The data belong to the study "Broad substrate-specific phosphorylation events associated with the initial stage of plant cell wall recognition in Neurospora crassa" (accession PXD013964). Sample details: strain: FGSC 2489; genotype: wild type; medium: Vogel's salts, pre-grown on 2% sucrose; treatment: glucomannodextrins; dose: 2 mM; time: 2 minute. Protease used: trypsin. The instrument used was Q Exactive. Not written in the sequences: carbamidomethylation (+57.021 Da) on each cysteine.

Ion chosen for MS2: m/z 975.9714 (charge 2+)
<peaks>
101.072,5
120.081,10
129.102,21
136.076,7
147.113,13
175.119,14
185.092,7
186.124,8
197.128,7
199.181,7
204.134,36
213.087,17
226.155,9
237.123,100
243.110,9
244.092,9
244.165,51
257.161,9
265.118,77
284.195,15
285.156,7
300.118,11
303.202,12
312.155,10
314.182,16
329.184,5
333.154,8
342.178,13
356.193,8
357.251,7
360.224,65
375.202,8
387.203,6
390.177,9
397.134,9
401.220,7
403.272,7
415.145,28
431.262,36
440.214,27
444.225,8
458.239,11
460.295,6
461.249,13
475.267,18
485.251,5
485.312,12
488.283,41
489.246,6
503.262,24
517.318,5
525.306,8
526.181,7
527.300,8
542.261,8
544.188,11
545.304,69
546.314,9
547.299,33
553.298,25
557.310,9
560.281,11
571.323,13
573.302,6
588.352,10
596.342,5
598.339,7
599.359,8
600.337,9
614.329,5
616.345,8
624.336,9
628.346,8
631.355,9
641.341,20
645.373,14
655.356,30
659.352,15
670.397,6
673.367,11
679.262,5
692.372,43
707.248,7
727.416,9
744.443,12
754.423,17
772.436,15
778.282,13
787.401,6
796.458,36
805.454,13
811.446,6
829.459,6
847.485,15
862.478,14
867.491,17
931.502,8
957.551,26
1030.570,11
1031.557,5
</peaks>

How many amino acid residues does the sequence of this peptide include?
It has 17 residues.

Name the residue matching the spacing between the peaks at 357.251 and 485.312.
The observed gap, 128.061, agrees with the residue mass of glutamine (Q), 128.059.

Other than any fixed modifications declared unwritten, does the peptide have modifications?
No modifications to list.

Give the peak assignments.
y(1) at 147.113, y(2) at 244.165, y(3) at 357.251, y(4) at 485.312, y(5) at 600.337, y(7) at 796.458, y(8) at 867.491, y(9) at 1030.570, b(2) at 265.118, y(1)-H2O at 129.102, y(2)-H2O at 226.155, a(2) at 237.123, internal PDS at 300.118, internal PVD at 312.155, internal PDSD at 415.145, internal PVDQ at 440.214, internal PDSDE at 544.188, internal PVDQI at 553.298, imm. Q at 101.072, imm. Y at 136.076

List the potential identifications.
- TYLPDSDEYAPVDQIPK (prob. 0.99)

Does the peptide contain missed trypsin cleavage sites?
Missed sites: 0.

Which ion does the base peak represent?
mz=237.123; ion=a(2); description=the first 2 residues (TY), charge 1+, minus CO

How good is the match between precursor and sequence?
The theoretical m/z is 975.9702, which gives an error of +1.2 ppm.

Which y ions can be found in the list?
y1, y2, y3, y4, y5, y7, y8 and y9.